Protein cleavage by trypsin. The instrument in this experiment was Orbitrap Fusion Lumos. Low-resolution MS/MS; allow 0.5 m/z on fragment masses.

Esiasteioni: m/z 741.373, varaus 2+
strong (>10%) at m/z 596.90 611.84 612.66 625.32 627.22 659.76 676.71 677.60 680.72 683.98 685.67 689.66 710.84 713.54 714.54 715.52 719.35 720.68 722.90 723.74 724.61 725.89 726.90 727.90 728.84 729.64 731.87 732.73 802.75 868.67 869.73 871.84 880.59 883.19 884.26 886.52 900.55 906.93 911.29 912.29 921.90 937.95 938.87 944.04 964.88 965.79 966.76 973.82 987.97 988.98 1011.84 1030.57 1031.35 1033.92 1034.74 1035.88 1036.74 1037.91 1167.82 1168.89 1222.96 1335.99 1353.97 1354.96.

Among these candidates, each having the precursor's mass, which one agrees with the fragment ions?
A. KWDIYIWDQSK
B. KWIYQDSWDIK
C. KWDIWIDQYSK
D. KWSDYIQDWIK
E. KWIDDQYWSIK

D - KWSDYIQDWIK.

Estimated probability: 99%
Matched peaks: 680.72 (b5); 689.66 (y5); 732.73 (precursor-H2O++); 802.75 (y6); 965.79 (y7); 966.76 (y7 13C); 1036.74 (b8); 1037.91 (b8 13C); 1167.82 (y9); 1168.89 (y9 13C); 1222.96 (b9); 1335.99 (b10); 1353.97 (y10); 1354.96 (y10 13C)